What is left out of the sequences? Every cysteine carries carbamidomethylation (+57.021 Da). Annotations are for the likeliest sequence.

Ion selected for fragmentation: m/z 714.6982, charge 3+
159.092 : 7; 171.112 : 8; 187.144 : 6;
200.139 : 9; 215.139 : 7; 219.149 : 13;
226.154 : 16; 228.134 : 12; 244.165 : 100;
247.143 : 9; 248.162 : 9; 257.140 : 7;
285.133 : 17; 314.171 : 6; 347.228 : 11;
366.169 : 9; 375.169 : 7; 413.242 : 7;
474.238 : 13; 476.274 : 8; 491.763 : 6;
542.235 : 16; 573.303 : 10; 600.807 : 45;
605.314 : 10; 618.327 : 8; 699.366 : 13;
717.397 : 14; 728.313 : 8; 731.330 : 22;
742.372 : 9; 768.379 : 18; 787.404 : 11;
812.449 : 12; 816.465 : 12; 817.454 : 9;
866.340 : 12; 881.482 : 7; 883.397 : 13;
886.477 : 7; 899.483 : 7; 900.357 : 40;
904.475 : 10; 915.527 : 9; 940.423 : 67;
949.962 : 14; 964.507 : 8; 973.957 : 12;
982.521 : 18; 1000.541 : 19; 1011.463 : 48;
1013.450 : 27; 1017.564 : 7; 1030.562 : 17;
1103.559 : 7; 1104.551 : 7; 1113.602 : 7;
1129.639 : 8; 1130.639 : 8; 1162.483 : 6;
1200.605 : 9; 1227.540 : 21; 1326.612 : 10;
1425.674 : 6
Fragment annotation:
imm. W 159.092
y2-18 226.154
y2 244.165
a2 257.140
b2 285.133
int(VDV) 314.171
int(MKD) 375.169
int(VDVV) 413.242
int(VMKD) 474.238
b4 542.235
y5 618.327
y13-17^2 699.366
y6 717.397
b5 728.313
y7 816.465
b7 900.357
y8 915.527
b16^2 949.962
b8 1013.450
y9 1030.562
y10 1129.639
y10 isotope 1130.639
b10 1227.540
b11 1326.612
b12 1425.674
Putative IDs:
1. HFEQWGDIVDVVVMKDPK: 90%
Theoretical neutral mass: 2141.0616 Da; Precursor error: +5.2 ppm; Protein match: RRM domain-containing protein (100123675, A0A7M7PZM6); Position in protein: 36-53

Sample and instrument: Organism(s): Nasonia vitripennis. The proteins were cleaved with trypsin. Measured on Q Exactive HF.